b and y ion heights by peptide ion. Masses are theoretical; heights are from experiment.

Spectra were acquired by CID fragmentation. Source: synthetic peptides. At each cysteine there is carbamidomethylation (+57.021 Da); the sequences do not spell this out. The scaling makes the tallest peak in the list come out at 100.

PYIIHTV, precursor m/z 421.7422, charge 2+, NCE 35
219.1339 23 y2
235.1421 2 y4²⁺
261.1234 70 b2
312.6788 20 b5²⁺
356.1928 17 y3
363.2027 100 b6²⁺
373.2158 17 y6²⁺
374.2074 22 b3
469.2769 20 y4
487.2915 7 b4
582.3610 99 y5
624.3504 30 b5
725.3981 3 b6
745.4243 28 y6

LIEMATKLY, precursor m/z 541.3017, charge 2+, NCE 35
182.0812 31 y1
227.1754 19 b2
295.1652 24 y2
356.2180 12 b3
394.2227 7 b7²⁺
423.2602 11 y3
428.2177 6 y7²⁺
450.7648 11 b8²⁺
487.2585 9 b4
524.3079 18 y4
558.2956 9 b5
595.3450 17 y5
659.3433 9 b6
726.3855 20 y6
787.4382 39 b7
855.4280 73 y7
900.5223 100 b8
968.5121 1 y8

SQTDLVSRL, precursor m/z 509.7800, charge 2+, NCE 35
216.0979 40 b2
288.2030 11 y2
317.1456 9 b3
375.2350 51 y3
432.1725 9 b4
444.2327 100 b8²⁺
474.3035 43 y4
545.2566 20 b5
587.3875 14 y5
644.3250 23 b6
702.4145 26 y6
731.3570 6 b7
803.4622 97 y7
887.4581 9 b8

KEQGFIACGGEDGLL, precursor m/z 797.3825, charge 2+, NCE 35
258.1448 2 b2
302.2074 1 y3
386.2034 4 b3
417.2344 2 y4
443.2249 2 b4
546.2770 2 y5
589.2690 2 b11²⁺
590.2933 26 b5
603.2985 3 y6
646.7824 6 b12²⁺
660.3199 21 y7
675.2932 27 b13²⁺
703.3774 61 b6
731.8352 100 b14²⁺
774.4145 47 b7
820.3505 27 y8
891.3876 47 y9
934.4451 30 b8
991.4666 6 b9
1004.4717 17 y10
1048.4880 4 b10
1151.5402 2 y11
1177.5306 10 b11
1208.5616 5 y12
1292.5576 6 b12
1336.6201 5 y13
1349.5791 6 b13

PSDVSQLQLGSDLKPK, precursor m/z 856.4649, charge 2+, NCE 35
244.1656 18 y2
300.1190 18 b3
372.2605 18 y3
399.1874 27 b4
429.2582 5 y8²⁺
485.3446 77 y4
486.2195 32 b5
549.8295 14 y10²⁺
600.3715 23 y5
614.2780 45 b6
657.3748 5 y12²⁺
687.4036 23 y6
706.9090 41 y13²⁺
727.3621 59 b7
734.8857 27 b14²⁺
744.4250 100 y7
764.4225 45 y14²⁺
783.4121 82 b15²⁺
807.9385 59 y15²⁺
968.5048 64 b9
985.5677 73 y9
1025.5262 23 b10
1098.6517 50 y10
1226.7103 18 y11
1227.5852 95 b12
1313.7423 41 y12
1340.6692 32 b13
1412.8108 9 y13
1468.7642 86 b14
1614.8698 5 y15

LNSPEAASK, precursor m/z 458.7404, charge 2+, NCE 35
228.1343 53 b2
234.1448 7 y2
305.1819 2 y3
315.1663 23 b3
345.1768 9 y7²⁺
376.2191 5 y4
402.1983 5 y8²⁺
505.2617 5 y5
541.2617 2 b5
602.3144 53 y6
683.3359 5 b7
689.3464 100 y7
803.3893 9 y8

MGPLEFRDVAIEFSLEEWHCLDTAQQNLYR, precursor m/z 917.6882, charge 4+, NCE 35
338.1823 14 y2
399.2061 2 b4
411.2169 3 y6²⁺
416.2127 2 b7²⁺
446.7354 7 y7²⁺
451.2664 7 y3
473.7262 1 b8²⁺
497.2592 5 y8²⁺
523.2604 4 b9²⁺
528.2487 6 b5
554.7727 2 y9²⁺
558.7789 12 b10²⁺
565.3093 22 y4
611.3148 3 y10²⁺
615.3210 13 b11²⁺
654.9636 4 y15³⁺
675.3171 6 b6
679.8423 17 b12²⁺
691.3301 5 y11²⁺
692.6583 3 y16³⁺
693.3679 35 y5
721.6690 3 y17³⁺
753.3765 21 b13²⁺
759.8596 12 y12²⁺
763.0333 6 b19³⁺
770.6918 6 y18³⁺
796.8925 26 b14²⁺
813.7060 6 y19³⁺
816.3768 4 b20³⁺
821.4265 55 y6
831.4182 12 b7
851.4007 10 y20³⁺
852.8992 16 y13²⁺
853.4346 24 b15²⁺
854.0715 18 b21³⁺
875.0797 12 y21³⁺
892.4636 31 y7
926.0964 11 b23³⁺
946.4451 4 b8
949.7754 13 b24³⁺
981.9418 15 y15²⁺
982.4771 37 b17²⁺
992.4616 10 b25³⁺
993.5112 14 y8
998.4785 9 y24³⁺
1035.1478 29 b26³⁺
1038.4838 13 y16²⁺
1045.5135 12 b9
1047.5013 7 y25³⁺
1073.1621 38 b27³⁺
1075.5168 17 b18²⁺
1081.9999 20 y17²⁺
1090.5155 7 y26³⁺
1108.5382 16 y9
1110.8568 100 b28³⁺
1116.5507 13 b10
1128.2102 8 y27³⁺
1144.0463 17 b19²⁺
1155.5341 40 y18²⁺
1160.5612 12 y28³⁺
1165.2112 5 b29³⁺
1179.5682 10 y29³⁺
1220.0553 14 y19²⁺
1221.6222 11 y10
1224.0615 15 b20²⁺
1229.6348 17 b11
1276.5974 11 y20²⁺
1280.6036 17 b21²⁺
1312.1160 4 y21²⁺
1338.1171 10 b22²⁺
1358.6772 3 b12
1361.6501 2 y22²⁺
1381.6528 5 y11
1388.6409 13 b23²⁺
1419.1636 3 y23²⁺
1424.1594 4 b24²⁺
1488.1887 6 b25²⁺